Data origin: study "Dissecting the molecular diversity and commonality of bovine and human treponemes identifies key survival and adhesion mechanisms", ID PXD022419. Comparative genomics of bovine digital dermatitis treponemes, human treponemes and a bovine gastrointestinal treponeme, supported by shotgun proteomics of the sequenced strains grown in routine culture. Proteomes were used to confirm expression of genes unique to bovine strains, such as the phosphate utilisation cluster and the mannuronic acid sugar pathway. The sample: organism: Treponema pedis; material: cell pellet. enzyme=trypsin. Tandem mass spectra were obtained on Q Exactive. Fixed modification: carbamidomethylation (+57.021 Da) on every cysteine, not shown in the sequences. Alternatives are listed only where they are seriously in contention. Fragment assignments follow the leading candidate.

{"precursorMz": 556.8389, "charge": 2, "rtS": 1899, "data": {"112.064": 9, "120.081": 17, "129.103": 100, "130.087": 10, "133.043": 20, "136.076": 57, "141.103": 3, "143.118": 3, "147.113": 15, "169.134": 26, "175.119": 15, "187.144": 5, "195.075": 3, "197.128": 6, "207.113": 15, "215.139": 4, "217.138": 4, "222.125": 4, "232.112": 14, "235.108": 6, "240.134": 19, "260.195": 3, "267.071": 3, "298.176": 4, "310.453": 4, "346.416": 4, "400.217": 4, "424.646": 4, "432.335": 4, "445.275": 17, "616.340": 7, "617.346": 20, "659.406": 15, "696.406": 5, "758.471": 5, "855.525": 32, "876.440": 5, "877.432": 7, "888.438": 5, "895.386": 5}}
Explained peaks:
y1: 147.113
y2: 260.195
y4: 445.275
y6: 659.406
y7: 758.471
y8: 855.525
y1-H2O: 129.103
y1-NH3: 130.087
b2-H2O: 240.134
PVT internal: 298.176
TLGQ internal: 400.217
Putative IDs:
* KEPVTLGQLK: very strong
Molecular formula: C50H89N13O15 | Intensity explained: 44% | Cleavages seen: 6 of 9 | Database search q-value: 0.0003 | Protein: Basic membrane protein (TPE_2259, S6A1J5) | Position in protein: 35-44 | Order not fixed by the main ion series: K1-E2, T5-L6, G7-Q8